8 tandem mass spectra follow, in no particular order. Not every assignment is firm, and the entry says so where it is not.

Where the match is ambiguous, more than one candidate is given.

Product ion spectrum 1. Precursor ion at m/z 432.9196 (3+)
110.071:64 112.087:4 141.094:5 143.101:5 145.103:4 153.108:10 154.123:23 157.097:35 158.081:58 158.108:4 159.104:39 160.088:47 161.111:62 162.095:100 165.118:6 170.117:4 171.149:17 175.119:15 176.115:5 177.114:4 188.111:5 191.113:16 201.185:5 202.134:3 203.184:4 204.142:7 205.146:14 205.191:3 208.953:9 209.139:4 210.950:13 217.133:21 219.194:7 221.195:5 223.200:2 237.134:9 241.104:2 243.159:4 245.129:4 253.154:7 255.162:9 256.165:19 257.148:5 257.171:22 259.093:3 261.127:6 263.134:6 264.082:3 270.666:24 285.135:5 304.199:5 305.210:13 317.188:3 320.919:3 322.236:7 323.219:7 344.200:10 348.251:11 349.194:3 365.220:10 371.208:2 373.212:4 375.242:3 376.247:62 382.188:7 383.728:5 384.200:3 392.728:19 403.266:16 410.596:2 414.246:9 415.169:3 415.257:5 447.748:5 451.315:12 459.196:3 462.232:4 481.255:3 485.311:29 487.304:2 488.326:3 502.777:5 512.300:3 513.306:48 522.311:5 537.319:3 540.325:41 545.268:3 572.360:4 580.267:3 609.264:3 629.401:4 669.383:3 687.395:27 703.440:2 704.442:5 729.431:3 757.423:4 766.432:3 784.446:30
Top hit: unknown

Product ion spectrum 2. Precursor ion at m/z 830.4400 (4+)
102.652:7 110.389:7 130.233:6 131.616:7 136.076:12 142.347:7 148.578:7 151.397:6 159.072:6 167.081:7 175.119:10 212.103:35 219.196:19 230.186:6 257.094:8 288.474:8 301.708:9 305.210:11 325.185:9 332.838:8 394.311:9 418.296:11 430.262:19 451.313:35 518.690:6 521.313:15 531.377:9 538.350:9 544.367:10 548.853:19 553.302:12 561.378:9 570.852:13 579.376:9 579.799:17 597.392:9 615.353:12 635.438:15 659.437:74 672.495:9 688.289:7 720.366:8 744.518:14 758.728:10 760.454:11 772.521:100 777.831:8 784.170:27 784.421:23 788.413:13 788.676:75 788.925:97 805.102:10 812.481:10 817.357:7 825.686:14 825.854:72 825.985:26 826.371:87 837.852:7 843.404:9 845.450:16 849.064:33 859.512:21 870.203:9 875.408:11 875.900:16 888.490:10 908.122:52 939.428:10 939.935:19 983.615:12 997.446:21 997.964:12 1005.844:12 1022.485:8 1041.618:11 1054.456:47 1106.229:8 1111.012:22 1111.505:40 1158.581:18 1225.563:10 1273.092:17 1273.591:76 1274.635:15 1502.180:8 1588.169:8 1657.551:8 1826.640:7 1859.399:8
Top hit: [+304.2054]-LLAGIPNLLDDQVPFGRDESEN[+0.9840]EEVSR at M+1
Match probability: 0.75
Other contenders: [+304.2054]-LLAGIPNLLDDQVPFGRDESENEEVSR at M+2, probability 0.10
A deamidated peptide is hard to tell from a heavier isotope of the unmodified one.
Ions assigned, taking the likeliest candidate: {"175.119": "y1", "777.831": "y13++", "826.371": "y14++", "875.900": "y15++", "939.935": "y16++", "997.446": "y17++", "1111.505": "y19++", "1273.591": "y22++", "418.296": "b1", "531.377": "b2", "659.437": "b4", "772.521": "b5", "983.615": "b7", "817.357": "y14-H2O++", "825.686": "parent-H2O++++", "325.185": "int. IPN", "553.302": "int. PNLLD", "305.210": "cleaved tag"}

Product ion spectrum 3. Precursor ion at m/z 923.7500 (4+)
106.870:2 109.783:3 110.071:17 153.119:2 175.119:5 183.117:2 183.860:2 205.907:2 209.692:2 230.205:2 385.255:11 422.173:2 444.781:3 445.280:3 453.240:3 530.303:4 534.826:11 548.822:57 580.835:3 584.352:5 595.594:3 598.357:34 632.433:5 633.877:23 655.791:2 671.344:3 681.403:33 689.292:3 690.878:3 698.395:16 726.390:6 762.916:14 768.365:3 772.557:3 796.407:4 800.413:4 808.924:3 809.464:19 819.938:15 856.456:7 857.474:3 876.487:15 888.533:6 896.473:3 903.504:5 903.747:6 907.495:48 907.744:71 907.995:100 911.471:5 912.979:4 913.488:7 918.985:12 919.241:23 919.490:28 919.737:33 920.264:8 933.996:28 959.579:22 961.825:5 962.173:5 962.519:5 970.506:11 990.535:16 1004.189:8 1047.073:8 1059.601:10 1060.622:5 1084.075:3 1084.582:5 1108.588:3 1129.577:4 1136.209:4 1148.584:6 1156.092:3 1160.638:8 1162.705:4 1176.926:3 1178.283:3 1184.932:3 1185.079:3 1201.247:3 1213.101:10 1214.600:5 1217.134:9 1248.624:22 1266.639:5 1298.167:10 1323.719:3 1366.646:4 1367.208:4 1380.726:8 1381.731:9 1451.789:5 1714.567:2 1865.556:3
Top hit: [+304.2054]-TLLQAGAHVAEENIDILM[+15.9949]AGYTHLQPAQPIR at M+1
Match probability: 0.99
Other contenders: none
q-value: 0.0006
Ions assigned: {"175.119": "y1", "385.255": "y3", "584.352": "y5", "681.403": "y6", "809.464": "y7", "1059.601": "y9", "530.303": "y9++", "1160.638": "y10", "580.835": "y10++", "1323.719": "y11", "1380.726": "y12", "690.878": "y12++", "1451.789": "y13", "726.390": "y13++", "856.456": "y15++", "912.979": "y16++", "970.506": "y17++", "1084.075": "y19++", "1148.584": "y20++", "1213.101": "y21++", "1248.624": "y22++", "1298.167": "y23++", "911.471": "y24+++", "632.433": "b3", "888.533": "b6", "959.579": "b7", "548.822": "b8++", "598.357": "b9++", "633.877": "b10++", "698.395": "b11++", "762.916": "b12++", "819.938": "b13++", "876.487": "b14++", "933.996": "b15++", "990.535": "b16++", "1047.073": "b17++", "1004.189": "b25+++", "907.495": "parent-CH4SO++++", "918.985": "parent-H2O++++", "919.241": "parent-NH3++++", "110.071": "immonium H", "907.744": "parent-CH4SO++++ iso1", "907.995": "parent-CH4SO++++ iso2", "913.488": "y16++ iso1", "919.490": "parent-NH3++++ iso1", "919.737": "parent-NH3++++ iso2", "1084.582": "y19++ iso1", "1381.731": "y12 iso1"}

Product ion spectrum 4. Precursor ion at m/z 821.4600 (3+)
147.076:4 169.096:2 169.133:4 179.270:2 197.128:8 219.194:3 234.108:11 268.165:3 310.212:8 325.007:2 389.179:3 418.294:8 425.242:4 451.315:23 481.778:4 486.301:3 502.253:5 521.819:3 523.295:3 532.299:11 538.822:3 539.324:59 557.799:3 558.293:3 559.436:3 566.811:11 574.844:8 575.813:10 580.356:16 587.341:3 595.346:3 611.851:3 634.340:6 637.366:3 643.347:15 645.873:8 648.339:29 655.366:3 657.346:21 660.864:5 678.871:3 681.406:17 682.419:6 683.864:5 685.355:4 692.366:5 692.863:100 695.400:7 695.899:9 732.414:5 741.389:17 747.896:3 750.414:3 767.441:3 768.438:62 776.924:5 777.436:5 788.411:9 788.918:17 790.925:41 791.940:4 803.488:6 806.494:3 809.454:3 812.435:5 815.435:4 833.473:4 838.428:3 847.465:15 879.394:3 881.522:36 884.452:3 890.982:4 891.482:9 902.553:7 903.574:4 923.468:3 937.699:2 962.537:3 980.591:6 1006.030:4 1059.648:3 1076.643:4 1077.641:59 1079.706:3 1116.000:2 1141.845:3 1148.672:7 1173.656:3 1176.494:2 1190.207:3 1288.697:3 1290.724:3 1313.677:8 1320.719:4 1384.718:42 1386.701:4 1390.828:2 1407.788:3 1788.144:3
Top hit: [+304.2054]-IHFM[+15.9949]LTSYAPVISTEK[+304.2054] at M+1
Match probability: 0.95
Other contenders: none
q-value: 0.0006
Ions assigned: {"451.315": "y1", "580.356": "y2", "681.406": "y3", "768.438": "y4", "881.522": "y5", "980.591": "y6", "1077.641": "y7", "539.324": "y7++", "1148.672": "y8", "574.844": "y8++", "750.414": "y11++", "418.294": "b1", "962.537": "b5", "481.778": "b5++", "532.299": "b6++", "575.813": "b7++", "1313.677": "b8", "657.346": "b8++", "1384.718": "b9", "692.863": "b9++", "741.389": "b10++", "790.925": "b11++", "847.465": "b12++", "890.982": "b13++", "1006.030": "b15++", "523.295": "b6-H2O++", "566.811": "b7-H2O++", "648.339": "b8-H2O++", "1320.719": "b9-CH4SO", "683.864": "b9-H2O++", "169.096": "int. AP", "169.133": "int. PV-CO", "197.128": "int. PV", "268.165": "int. APV", "310.212": "int. PVI", "891.482": "b13++ iso1"}

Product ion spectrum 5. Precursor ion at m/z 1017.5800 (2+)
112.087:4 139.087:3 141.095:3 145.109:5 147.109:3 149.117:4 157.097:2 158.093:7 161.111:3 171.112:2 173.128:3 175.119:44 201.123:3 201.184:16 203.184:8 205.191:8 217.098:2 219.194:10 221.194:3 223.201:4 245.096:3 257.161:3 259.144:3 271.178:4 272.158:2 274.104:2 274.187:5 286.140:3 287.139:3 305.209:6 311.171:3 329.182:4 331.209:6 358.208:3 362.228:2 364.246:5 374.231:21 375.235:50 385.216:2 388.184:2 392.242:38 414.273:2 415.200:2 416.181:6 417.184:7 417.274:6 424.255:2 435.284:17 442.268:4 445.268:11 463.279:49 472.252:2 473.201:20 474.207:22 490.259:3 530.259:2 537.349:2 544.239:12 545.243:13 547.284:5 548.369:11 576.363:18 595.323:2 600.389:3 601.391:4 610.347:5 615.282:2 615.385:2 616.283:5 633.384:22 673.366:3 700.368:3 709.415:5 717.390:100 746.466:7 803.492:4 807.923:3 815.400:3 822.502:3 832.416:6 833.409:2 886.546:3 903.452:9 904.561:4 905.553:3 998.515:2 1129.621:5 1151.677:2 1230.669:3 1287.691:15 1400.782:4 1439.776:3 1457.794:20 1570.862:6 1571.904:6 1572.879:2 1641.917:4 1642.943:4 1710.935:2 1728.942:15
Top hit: [+304.2054]-SAIGIGTLLADGLGDTVR at M+1
Match probability: 0.99
Other contenders: none
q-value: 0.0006
Ions assigned: {"175.119": "y1", "274.187": "y2", "375.235": "y3", "490.259": "y4", "547.284": "y5", "717.390": "y7", "832.416": "y8", "903.452": "y9", "1129.621": "y11", "1230.669": "y12", "1287.691": "y13", "1400.782": "y14", "1457.794": "y15", "1570.862": "y16", "1641.917": "y17", "392.242": "b1", "463.279": "b2", "576.363": "b3", "633.384": "b4", "746.466": "b5", "803.492": "b6", "158.093": "y1-NH3", "257.161": "y2-NH3", "358.208": "y3-NH3", "472.252": "y4-H2O", "530.259": "y5-NH3", "700.368": "y7-NH3", "998.515": "y10-H2O", "1439.776": "y15-H2O", "445.268": "b2-H2O", "364.246": "a1", "435.284": "a2", "548.369": "a3", "171.112": "int. IG", "173.128": "int. TV-CO", "201.123": "int. TV", "272.158": "int. IGT", "274.104": "int. GDT", "286.140": "int. DGL", "329.182": "int. GIGT", "112.087": "immonium R-NH3"}

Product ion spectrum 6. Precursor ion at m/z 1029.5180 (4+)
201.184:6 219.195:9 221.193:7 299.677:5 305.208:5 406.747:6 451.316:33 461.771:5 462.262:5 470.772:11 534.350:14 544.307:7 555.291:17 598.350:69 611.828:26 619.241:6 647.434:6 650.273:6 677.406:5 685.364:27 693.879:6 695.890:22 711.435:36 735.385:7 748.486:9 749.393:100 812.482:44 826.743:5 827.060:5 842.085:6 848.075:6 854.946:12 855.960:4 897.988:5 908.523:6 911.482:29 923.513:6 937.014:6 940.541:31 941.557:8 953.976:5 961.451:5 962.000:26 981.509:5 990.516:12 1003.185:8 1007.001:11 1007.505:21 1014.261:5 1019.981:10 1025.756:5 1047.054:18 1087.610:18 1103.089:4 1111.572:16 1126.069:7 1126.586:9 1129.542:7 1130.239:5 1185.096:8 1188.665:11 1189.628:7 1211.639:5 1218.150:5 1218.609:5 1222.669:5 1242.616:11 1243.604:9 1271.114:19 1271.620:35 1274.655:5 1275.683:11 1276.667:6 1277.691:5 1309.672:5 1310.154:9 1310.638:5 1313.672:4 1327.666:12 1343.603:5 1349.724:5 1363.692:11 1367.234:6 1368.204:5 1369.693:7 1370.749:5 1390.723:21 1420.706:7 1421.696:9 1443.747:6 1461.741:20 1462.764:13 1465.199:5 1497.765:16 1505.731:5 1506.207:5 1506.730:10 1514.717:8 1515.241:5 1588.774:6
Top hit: [+304.2054]-FRC[+57.0215]PEVLFQPNLTGLEM[+31.9898]DGIADSTFQTIM[+15.9949]K[+304.2054]
Match probability: 0.35
Other contenders: none
Ions assigned: {"451.316": "y1", "598.350": "y2", "299.677": "y2++", "711.435": "y3", "812.482": "y4", "406.747": "y4++", "940.541": "y5", "470.772": "y5++", "1087.610": "y6", "544.307": "y6++", "1188.665": "y7", "1275.683": "y8", "1390.723": "y9", "1461.741": "y10", "1019.981": "y15++", "1185.096": "b17++", "1242.616": "b18++", "1271.114": "b19++", "1327.666": "b20++", "1420.706": "b22++", "1514.717": "b24++", "534.350": "y2-CH4SO", "647.434": "y3-CH4SO", "748.486": "y4-CH4SO", "923.513": "y5-NH3", "461.771": "y5-H2O++", "462.262": "y5-NH3++", "1443.747": "y10-H2O", "1189.628": "b7-NH3", "1505.731": "b24-H2O++", "1506.207": "b24-NH3++", "1271.620": "b19++ iso1"}

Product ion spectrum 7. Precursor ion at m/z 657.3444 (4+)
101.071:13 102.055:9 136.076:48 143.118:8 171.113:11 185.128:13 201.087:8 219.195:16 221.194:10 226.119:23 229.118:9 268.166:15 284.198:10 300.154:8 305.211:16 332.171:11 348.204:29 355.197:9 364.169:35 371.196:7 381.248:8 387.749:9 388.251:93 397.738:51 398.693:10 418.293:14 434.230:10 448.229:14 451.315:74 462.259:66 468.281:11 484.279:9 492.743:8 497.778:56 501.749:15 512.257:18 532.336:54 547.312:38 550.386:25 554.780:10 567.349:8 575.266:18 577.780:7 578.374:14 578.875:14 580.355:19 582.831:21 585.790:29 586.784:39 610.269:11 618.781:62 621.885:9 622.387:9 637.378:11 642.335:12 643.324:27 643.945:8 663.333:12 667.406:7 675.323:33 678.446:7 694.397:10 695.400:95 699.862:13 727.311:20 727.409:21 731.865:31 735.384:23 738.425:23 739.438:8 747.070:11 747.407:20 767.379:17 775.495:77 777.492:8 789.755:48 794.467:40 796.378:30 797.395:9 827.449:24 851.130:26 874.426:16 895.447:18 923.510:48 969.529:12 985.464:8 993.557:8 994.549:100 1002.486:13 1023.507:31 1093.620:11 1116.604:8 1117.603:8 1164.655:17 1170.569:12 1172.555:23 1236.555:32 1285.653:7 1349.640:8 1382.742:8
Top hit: [+304.2054]-LNYVEAVALISM[+15.9949]QMM[+31.9898]EK[+304.2054]
Match probability: 0.65
Other contenders: [+304.2054]-LNYVEAVALISM[+15.9949]QM[+31.9898]MEK[+304.2054], probability 0.25
Localization is not certain.
Ions assigned, taking the likeliest candidate: {"451.315": "y1", "580.355": "y2", "874.426": "y4", "1002.486": "y5", "501.749": "y5++", "575.266": "y6++", "1236.555": "y7", "618.781": "y7++", "1349.640": "y8", "675.323": "y8++", "731.865": "y9++", "767.379": "y10++", "418.293": "b1", "532.336": "b2", "695.400": "b3", "794.467": "b4", "923.510": "b5", "994.549": "b6", "1093.620": "b7", "1164.655": "b8", "985.464": "y5-NH3", "492.743": "y5-H2O++", "1172.555": "y7-CH4SO", "586.784": "y7-CH4SO++", "610.269": "y7-NH3++", "643.324": "y8-CH4SO++", "699.862": "y9-CH4SO++", "735.384": "y10-CH4SO++", "667.406": "a3", "284.198": "int. VAL", "300.154": "int. VEA", "101.071": "immonium Q", "102.055": "immonium E", "136.076": "immonium Y", "305.211": "cleaved tag"}

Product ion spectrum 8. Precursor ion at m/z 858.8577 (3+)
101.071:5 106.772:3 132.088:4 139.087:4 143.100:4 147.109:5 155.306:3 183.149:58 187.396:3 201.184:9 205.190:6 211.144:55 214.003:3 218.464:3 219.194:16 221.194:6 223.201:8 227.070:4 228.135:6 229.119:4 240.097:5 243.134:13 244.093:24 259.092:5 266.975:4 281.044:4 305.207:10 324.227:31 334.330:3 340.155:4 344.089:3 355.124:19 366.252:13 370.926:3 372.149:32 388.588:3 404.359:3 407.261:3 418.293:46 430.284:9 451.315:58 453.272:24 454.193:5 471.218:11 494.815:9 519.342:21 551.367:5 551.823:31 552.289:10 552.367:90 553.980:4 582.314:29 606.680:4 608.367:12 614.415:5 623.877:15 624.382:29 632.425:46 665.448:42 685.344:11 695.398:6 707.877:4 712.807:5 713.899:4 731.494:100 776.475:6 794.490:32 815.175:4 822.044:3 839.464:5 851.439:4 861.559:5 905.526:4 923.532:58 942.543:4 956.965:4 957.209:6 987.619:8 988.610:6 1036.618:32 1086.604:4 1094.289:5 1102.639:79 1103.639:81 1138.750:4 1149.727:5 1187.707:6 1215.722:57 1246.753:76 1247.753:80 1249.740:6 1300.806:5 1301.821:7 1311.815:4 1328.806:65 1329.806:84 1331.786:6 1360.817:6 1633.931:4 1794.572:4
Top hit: [+304.2054]-ITLVQQDLLPILEQ[+0.9840]ITK[+304.2054]
Match probability: 0.99
Other contenders: none
Error: +0.3 ppm | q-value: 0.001
Ions assigned: {"451.315": "y1", "552.367": "y2", "665.448": "y3", "794.490": "y4", "923.532": "y5", "1036.618": "y6", "1246.753": "y8", "623.877": "y8++", "418.293": "b1", "519.342": "b2", "632.425": "b3", "731.494": "b4", "987.619": "b6", "1102.639": "b7", "1215.722": "b8", "1328.806": "b9", "776.475": "y4-H2O", "905.526": "y5-H2O", "614.415": "b3-H2O", "1300.806": "a9", "183.149": "int. LP-CO", "211.144": "int. LP", "228.135": "int. VQ", "229.119": "int. DL", "243.134": "int. LE", "244.093": "int. QD", "259.092": "int. EQ[+0.9840]", "324.227": "int. LLP", "372.149": "int. QQD", "453.272": "int. PILE", "471.218": "int. VQQD", "582.314": "int. PILEQ[+0.9840]", "695.398": "int. PILEQ[+0.9840]I", "101.071": "immonium Q", "1103.639": "b7 iso1", "1247.753": "y8 iso1", "1329.806": "b9 iso1"}

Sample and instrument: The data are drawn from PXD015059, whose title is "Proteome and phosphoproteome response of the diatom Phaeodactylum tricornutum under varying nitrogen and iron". The sample under study is from Phaeodactylum tricornutum. Proteolysis: trypsin. Spectrometer: LTQ Orbitrap Velos.